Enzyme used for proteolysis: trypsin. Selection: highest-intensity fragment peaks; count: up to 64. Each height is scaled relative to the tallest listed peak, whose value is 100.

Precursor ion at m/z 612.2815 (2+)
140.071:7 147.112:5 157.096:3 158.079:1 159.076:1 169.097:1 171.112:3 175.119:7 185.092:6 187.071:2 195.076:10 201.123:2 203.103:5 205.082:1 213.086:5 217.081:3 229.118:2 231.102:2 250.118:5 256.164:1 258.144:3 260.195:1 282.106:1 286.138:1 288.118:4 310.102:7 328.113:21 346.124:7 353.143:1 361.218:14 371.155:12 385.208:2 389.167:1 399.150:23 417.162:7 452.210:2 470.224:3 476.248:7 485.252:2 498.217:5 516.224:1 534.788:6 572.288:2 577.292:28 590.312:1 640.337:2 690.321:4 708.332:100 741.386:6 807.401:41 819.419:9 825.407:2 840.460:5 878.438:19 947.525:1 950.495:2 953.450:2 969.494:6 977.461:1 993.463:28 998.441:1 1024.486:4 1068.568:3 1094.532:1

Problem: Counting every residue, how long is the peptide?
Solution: 11 amino acid residues.

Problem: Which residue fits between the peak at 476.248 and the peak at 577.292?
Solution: The gap equals 101.044 and corresponds to threonine (T), which has a residue mass of 101.048.

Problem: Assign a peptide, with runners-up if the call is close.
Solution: ETDAVMTDSVR (firm, 99%)

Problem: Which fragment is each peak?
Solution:
m/z 159.076: int. DA-CO
m/z 171.112: int. AV
m/z 175.119: y1
m/z 187.071: int. DA
m/z 203.103: a2
m/z 213.086: b2-H2O
m/z 217.081: int. TD
m/z 286.138: int. DAV
m/z 288.118: int. TDA
m/z 328.113: b3-H2O
m/z 346.124: b3
m/z 361.218: y3
m/z 389.167: a4
m/z 399.150: b4-H2O
m/z 417.162: b4
m/z 476.248: y4
m/z 498.217: b5-H2O
m/z 516.224: b5
m/z 577.292: y5
m/z 690.321: y6-H2O
m/z 708.332: y6
m/z 807.401: y7
m/z 878.438: y8
m/z 993.463: y9

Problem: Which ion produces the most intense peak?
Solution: The annotation at m/z 708.332 is y6, which stands for the last 6 residues (MTDSVR), charge 1+.

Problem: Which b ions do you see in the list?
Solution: b3, b4 and b5.

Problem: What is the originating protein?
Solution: Diacylglycerol O-acyltransferase 3 (DGAT3, Q9C5W0), residues 313 to 323 (not unique: other genes encoding it, 4).